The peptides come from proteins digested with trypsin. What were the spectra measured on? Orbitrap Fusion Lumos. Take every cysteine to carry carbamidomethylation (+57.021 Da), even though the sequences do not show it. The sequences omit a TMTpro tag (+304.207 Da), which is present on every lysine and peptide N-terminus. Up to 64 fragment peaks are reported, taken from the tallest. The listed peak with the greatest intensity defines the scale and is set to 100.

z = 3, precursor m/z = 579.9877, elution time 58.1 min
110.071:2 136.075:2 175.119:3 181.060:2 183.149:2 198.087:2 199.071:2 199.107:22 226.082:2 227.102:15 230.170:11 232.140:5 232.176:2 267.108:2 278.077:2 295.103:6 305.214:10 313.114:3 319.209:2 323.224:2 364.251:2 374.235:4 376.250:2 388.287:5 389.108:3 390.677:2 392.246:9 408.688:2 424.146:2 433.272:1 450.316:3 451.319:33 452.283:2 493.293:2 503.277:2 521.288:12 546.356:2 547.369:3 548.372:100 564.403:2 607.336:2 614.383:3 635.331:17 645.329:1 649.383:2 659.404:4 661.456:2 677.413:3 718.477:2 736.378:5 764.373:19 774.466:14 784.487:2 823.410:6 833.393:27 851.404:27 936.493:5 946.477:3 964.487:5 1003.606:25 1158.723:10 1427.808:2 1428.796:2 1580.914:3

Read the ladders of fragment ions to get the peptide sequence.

Neutral precursor mass: 1736.941 Da, from m/z 579.9877 at charge 3+.

y ladder as read from the C-terminus, with water plus a proton (19.018) as the base:
y1 451.319: +432.301 = K(+304.21)
y2 548.372: +97.053 = P
y3 677.413: +129.041 = E
y4 774.466: +97.053 = P
What remains between the final y ion and the whole peptide (MH+)? 963.48 = an open gap

b fragments, read from the N-terminus, starting with one proton (1.007):
b1 392.246: +391.239 = S with the terminal +304.21
b2 521.288: +129.042 = E
b3 635.331: +114.043 = N
b4 764.373: +129.042 = E
b5 851.404: +87.031 = S
b6 964.487: +113.083 = L/I

Peptide match SENESLPEPK; calc. mass 1736.944 Da. Note that the steps do not separate L from I.

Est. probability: 99%
Fragment ions: PE-CO internal (199.107) | PE internal (227.102) | tag ion (305.214) | a1+ (364.251) | b1+ (392.246) | y1+ (451.319) | a2+ (493.293) | b2-H2O+ (503.277) | b2+ (521.288) | y2+ (548.372) | a3+ (607.336) | b3+ (635.331) | y3-H2O+ (659.404) | y3+ (677.413) | a4+ (736.378) | b4+ (764.373) | y4+ (774.466) | a5+ (823.410) | b5-H2O+ (833.393) | b5+ (851.404) | a6+ (936.493) | b6-H2O+ (946.477) | b6+ (964.487)